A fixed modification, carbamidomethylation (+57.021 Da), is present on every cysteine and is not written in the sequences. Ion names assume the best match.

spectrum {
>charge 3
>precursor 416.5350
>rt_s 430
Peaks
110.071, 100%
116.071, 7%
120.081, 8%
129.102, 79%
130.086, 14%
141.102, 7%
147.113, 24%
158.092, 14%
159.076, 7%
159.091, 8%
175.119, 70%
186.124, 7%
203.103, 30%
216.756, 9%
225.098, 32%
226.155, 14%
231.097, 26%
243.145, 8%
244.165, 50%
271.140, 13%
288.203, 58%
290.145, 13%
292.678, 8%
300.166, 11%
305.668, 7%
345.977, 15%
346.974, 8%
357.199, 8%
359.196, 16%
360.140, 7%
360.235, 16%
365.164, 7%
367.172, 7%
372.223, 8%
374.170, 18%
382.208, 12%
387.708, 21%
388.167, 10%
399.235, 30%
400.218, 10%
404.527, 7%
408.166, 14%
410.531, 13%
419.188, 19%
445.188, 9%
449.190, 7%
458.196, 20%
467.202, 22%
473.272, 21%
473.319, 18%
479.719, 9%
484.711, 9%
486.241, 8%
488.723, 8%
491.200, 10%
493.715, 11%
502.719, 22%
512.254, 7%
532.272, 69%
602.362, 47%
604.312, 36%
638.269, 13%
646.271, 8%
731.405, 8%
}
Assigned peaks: H immonium = 110.071 | F immonium = 120.081 | y1-H2O = 129.102 | y1-NH3 = 130.086 | y1 = 147.113 | b2 = 225.098 | y2-H2O = 226.155 | y2 = 244.165 | y6^2 = 305.668 | internal HTGA = 367.172 | y4 = 372.223 | b6^2 = 388.167 | precursor-H2O^3 = 410.531 | b8-H2O^2 = 458.196 | b8^2 = 467.202 | y5 = 473.272 | b4 = 491.200 | b9-H2O^2 = 493.715 | b9^2 = 502.719 | y9^2 = 512.254 | b5 = 638.269
Best match: HSHEFHTGAPK
Confidence in the match: near certain
Theoretical neutral mass: 1246.5843 Da
Explained intensity: 40%
Cleavages seen: 8 of 10
From protein: Allergen (A0A0F7SFI5)
Species: Phaffia rhodozyma

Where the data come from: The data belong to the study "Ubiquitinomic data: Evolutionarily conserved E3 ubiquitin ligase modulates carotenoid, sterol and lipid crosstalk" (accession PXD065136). Organism of origin: Phaffia rhodozyma. Conditions of this sample: strain: CBS 6938; material: cells; time: 12 h culture; extract: K-ε-GG ubiquitin remnant peptide enrichment. Peptides were generated by digestion with trypsin. Data were collected with HCD fragmentation on Q Exactive HF-X.